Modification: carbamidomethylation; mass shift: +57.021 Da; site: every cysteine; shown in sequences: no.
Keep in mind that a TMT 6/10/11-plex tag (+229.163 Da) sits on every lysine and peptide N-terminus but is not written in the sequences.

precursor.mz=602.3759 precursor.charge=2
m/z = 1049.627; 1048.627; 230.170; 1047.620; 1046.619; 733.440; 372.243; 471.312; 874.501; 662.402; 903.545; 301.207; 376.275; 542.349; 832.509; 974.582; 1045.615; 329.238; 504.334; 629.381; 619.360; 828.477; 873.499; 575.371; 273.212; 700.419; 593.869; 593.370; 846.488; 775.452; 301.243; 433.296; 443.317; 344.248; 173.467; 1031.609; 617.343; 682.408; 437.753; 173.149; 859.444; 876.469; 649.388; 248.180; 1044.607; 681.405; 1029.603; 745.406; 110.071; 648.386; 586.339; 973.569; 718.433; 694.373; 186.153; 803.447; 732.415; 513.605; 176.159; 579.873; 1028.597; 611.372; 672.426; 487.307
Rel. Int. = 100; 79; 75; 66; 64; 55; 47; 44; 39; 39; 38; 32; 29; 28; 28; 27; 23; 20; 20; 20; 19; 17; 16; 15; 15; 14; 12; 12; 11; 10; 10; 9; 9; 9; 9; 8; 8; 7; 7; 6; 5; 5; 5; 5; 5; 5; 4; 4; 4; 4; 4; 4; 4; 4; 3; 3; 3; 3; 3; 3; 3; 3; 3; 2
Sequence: AAVASAQK (confidence 99%)
Modified residues: only the fixed ones
Molecular formula: C47[13C]8H96N12[15N]2O15
Precursor mass error: -1.3 ppm
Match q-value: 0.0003
From protein: methylmalonate-semialdehyde dehydrogenase (CoA acylating) (CTHT_0053600, G0SBH5)
Position in protein: 135-142
Organism: Chaetomium thermophilum
Observed mass: 1202.737 Da
Residues whose order the peaks leave open: none
Assigned peaks: 376.275: y1, 504.334: y2, 575.371: y3, 662.402: y4, 733.440: y5, 832.509: y6, 903.545: y7, 301.207: b1, 372.243: b2, 471.312: b3, 542.349: b4, 629.381: b5, 700.419: b6, 828.477: b7, 487.307: y2-17, 611.372: b5-18, 682.408: b6-18, 273.212: a1, 344.248: a2, 443.317: a3, 672.426: a6, 593.370: prec-18(2+), 593.869: prec-17(2+), 230.170: tag ion

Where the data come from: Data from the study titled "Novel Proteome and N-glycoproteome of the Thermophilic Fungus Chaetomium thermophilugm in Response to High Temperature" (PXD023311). Sample origin: Thermochaetoides thermophila. Conditions of this sample: strain: CGMCC 3.17990; material: mycelium; medium: CCM medium; time: 3 days growth; temperature: 30, 50 and 55 °C mixed in one TMT set; fraction: 13. The digesting enzyme was trypsin. Acquired on Q Exactive Plus with HCD.